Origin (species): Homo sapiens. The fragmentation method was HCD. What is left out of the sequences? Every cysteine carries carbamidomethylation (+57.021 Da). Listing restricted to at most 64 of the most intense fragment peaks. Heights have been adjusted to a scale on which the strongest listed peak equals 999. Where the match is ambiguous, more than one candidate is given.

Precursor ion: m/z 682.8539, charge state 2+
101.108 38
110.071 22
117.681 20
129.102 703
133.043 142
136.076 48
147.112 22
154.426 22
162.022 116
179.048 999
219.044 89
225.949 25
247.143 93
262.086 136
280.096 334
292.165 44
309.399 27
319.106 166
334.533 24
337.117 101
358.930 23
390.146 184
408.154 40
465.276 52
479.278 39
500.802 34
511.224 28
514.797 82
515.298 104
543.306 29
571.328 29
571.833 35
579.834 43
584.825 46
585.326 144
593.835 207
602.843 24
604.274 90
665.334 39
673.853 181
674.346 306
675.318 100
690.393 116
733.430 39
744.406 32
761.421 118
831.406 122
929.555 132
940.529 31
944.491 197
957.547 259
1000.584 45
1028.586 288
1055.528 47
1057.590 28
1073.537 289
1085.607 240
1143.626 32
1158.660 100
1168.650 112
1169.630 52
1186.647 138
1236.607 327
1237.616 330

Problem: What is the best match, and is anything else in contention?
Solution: KYELRAPVAGTC
Estimated probability: 99%

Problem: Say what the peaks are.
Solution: 101.108 [a1]; 133.043 [imm. C(cam)]; 136.076 [imm. Y]; 179.048 [y1]; 262.086 [y2-H2O]; 280.096 [y2]; 292.165 [b2]; 319.106 [y3-H2O]; 337.117 [y3]; 390.146 [y4-H2O]; 408.154 [y4]; 479.278 [b8^2+]; 514.797 [b9^2+]; 515.298 [b9^2+ isotope]; 543.306 [b10^2+]; 584.825 [b11-H2O^2+]; 585.326 [b11-NH3^2+]; 593.835 [b11^2+]; 604.274 [y6]; 673.853 [prec-H2O^2+]; 674.346 [prec-NH3^2+]; 675.318 [y7]; 690.393 [b5]; 733.430 [a6]; 744.406 [b6-NH3]; 761.421 [b6]; 831.406 [y8]; 929.555 [a8]; 940.529 [b8-NH3]; 944.491 [y9]; 957.547 [b8]; 1028.586 [b9]; 1055.528 [y10-H2O]; 1073.537 [y10]; 1085.607 [b10]; 1158.660 [a11]; 1168.650 [b11-H2O]; 1169.630 [b11-NH3]; 1186.647 [b11]; 1236.607 [y11]; 1237.616 [y11 isotope]

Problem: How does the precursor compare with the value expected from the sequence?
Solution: The theoretical value, m/z 682.8532, yields a relative error of +1.0 ppm.

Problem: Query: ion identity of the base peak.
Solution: The signal at m/z 179.048 corresponds to y1, namely the last residue (C), charge 1+.

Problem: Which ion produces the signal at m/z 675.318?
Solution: The peak at m/z 675.318 is the ion y7, which here means the last 7 residues (APVAGTC), charge 1+.